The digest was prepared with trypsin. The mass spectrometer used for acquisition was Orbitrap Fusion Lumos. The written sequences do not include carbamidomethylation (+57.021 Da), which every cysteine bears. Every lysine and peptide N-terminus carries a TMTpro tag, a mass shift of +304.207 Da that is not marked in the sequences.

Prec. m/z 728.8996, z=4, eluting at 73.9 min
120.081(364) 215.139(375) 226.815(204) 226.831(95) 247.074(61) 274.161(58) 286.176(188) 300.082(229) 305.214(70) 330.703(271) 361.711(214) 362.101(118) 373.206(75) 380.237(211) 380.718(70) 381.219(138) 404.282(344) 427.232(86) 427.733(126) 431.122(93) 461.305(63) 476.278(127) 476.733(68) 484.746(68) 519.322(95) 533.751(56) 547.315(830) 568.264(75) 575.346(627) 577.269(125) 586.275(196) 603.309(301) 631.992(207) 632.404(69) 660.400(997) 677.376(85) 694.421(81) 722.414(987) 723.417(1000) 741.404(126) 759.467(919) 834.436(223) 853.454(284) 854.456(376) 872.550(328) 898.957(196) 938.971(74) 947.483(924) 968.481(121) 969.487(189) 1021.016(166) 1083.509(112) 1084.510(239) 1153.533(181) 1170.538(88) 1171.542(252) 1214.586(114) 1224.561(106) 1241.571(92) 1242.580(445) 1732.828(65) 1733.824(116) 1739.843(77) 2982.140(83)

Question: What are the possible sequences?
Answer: GNAIVLFPEGEQGNFKPTTER (99%)

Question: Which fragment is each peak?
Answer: [(120.081, "imm. F"), (305.214, "whole tag"), (476.278, "b2"), (519.322, "a3"), (547.315, "b3"), (603.309, "y5"), (631.992, "y14(3+)"), (632.404, "a4"), (660.400, "b4"), (677.376, "y9(2+)"), (694.421, "internal-NFK"), (741.404, "y10(2+)"), (759.467, "b5"), (834.436, "y12(2+)"), (872.550, "b6"), (898.957, "y13(2+)"), (938.971, "y14-NH3(2+)"), (947.483, "y14(2+)"), (1021.016, "y15(2+)")]

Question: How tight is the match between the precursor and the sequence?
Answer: The m/z should be 728.8995 in theory, so the error is +0.1 ppm.